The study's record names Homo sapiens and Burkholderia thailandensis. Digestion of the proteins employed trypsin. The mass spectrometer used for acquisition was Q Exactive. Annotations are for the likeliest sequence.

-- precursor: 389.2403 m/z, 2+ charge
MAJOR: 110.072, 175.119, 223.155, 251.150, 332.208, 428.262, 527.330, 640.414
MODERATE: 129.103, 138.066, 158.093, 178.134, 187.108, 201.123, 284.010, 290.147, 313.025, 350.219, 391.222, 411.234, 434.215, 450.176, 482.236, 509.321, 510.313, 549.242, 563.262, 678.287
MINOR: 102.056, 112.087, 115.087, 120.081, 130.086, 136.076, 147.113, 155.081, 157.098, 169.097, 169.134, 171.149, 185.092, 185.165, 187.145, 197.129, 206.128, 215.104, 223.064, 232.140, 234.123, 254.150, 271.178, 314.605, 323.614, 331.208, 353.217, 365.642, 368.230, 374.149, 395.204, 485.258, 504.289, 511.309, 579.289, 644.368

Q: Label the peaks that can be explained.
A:
  110.072 Imm-H
  112.087 Imm-R-NH3
  129.103 int GV-CO
  155.081 int PG
  157.098 int GV
  158.093 y1-NH3
  169.134 int VP-CO
  175.119 y1
  197.129 int VP
  223.155 a2
  251.150 b2
  254.150 int VPG
  331.208 y3
  332.208 b3-H2O
  350.219 b3
  353.217 int VPGV
  411.234 y4-NH3
  428.262 y4
  504.289 b5
  527.330 y5
  640.414 y6

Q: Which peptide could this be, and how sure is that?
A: HIVPGVR (confidence 0.99)

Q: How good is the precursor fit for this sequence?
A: Against the calculated m/z of 389.2401, the error is +0.4 ppm.